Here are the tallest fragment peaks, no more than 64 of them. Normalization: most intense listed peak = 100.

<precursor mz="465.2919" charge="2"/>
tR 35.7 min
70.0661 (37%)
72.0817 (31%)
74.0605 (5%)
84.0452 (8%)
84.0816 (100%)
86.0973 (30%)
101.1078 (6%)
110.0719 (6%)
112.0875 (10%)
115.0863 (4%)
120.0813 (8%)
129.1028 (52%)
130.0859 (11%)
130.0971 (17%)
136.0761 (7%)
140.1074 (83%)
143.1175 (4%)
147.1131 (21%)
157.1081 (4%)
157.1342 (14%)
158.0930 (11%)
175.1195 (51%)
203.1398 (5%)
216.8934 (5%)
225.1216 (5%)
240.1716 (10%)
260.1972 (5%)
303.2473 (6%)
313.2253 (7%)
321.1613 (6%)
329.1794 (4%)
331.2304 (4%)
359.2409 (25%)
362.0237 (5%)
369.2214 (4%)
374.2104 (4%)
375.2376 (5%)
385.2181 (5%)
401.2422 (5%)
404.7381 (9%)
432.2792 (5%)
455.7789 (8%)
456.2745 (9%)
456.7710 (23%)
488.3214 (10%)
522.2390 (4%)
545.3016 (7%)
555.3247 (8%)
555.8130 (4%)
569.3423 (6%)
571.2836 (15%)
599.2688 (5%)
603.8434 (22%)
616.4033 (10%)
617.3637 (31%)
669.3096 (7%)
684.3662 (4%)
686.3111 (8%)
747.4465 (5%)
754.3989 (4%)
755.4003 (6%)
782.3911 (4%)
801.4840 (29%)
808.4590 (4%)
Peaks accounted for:
175.1195  y1
375.2376  y3
488.3214  y4
617.3637  y5
801.4840  y6
401.2422  y6²⁺
313.2253  b2
157.1081  y1-H2O
158.0930  y1-NH3
101.1078  a1
72.0817  imm(V)
74.0605  imm(T)
84.0452  imm(E-H2O)
84.0816  imm(K-NH3)
86.0973  imm(L/I)
112.0875  imm(R-NH3)
Peptide candidates:
- KK(prop)EITVR, high
Molecular formula: C41H76N12O12
Theoretical neutral mass: 928.5706 Da
Error: -1.4 ppm
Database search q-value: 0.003
Organism: Homo sapiens
Residues whose order the peaks leave open: T5-V6

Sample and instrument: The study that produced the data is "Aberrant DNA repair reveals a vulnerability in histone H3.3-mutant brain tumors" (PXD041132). Sampled organism(s): Homo sapiens. Experimental condition: strain: U2OS; material: cells (histone gel bands from total extract). Peptides were produced with trypsin as the protease. Acquisition: HCD on Q Exactive HF.